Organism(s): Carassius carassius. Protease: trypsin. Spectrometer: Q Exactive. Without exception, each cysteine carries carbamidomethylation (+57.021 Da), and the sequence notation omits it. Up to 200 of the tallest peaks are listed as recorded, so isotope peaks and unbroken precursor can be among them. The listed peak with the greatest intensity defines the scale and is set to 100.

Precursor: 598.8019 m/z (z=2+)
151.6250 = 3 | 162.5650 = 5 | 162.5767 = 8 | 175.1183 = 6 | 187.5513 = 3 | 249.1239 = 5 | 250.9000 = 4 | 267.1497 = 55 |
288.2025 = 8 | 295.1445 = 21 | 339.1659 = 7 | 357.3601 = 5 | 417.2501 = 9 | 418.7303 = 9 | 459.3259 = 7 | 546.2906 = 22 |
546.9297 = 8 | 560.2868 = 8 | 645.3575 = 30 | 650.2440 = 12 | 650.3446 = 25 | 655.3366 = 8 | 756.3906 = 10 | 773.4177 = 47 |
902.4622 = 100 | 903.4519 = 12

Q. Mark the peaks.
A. y1 +R (175.1183); y2 +I (288.2025); y3 +E (417.2501); y4 +E (546.2906); y5 +V (645.3575); y6 +Q (773.4177); y7 +E (902.4622); b2 +FF (295.1445); y6-17 (756.3906); a2 (267.1497)

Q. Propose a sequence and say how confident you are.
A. FFEQVEEIR, probability 0.99

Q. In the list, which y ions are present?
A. y1, y2, y3, y4, y5, y6 and y7.

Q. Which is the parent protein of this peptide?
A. Syntaxin-1B (LOC113119657, A0A6P6RH79, Carassius auratus), residues 32 to 40.